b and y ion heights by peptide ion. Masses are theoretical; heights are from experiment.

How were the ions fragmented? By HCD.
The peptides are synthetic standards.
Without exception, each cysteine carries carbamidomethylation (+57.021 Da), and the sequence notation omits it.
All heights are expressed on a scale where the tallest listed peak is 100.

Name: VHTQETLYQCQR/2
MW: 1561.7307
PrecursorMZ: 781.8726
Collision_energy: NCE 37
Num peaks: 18
175.119 11 y1+
237.135 100 b2+
303.178 4 y2+
338.182 14 b3+
405.211 1 b7++
463.208 7 y3+
466.241 2 b4+
591.267 9 y4+
595.283 2 b5+
696.331 1 b6+
732.338 4 y11++
754.330 18 y5+
867.414 14 y6+
968.462 25 y7+
1097.504 22 y8+
1225.563 31 y9+
1326.611 61 y10+
1463.670 1 y11+

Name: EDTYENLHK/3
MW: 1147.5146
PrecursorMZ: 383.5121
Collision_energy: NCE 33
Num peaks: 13
147.113 100 y1+
199.132 1 y3++
245.077 2 b2+
256.153 3 y4++
284.172 35 y2+
320.674 5 y5++
346.124 1 b3+
397.256 11 y3+
402.206 16 y6++
452.730 10 y7++
511.299 21 y4+
640.341 35 y5+
803.405 11 y6+

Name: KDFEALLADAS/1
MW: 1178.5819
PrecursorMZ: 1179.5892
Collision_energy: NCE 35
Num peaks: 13
177.087 2 y2+
244.129 56 b2+
363.151 2 y4+
391.198 25 b3+
476.235 1 y5+
520.240 30 b4+
589.319 2 y6+
591.277 70 b5+
704.361 100 b6+
817.445 48 b7+
888.483 24 b8+
1003.509 22 b9+
1074.547 9 b10+

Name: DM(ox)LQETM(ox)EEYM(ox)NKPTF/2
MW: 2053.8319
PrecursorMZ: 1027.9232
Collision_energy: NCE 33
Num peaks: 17
166.086 2 y1+
263.070 100 b2+
267.134 10 y2+
364.187 35 y3+
376.154 28 b3+
492.282 11 y4+
504.212 9 b4+
606.325 7 y5+
633.255 6 b5+
734.303 3 b6+
753.360 6 y6+
916.423 6 y7+
1045.466 3 y8+
1139.423 2 b9+
1174.509 3 y9+
1321.544 2 y10+
1422.592 2 y11+

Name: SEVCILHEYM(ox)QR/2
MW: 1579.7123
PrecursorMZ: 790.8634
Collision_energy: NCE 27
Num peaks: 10
217.082 65 b2+
316.150 44 b3+
476.181 39 b4+
589.265 37 b5+
682.826 48 y10++
702.349 29 b6+
742.319 45 y5+
879.378 100 y6+
992.462 50 y7+
1105.546 51 y8+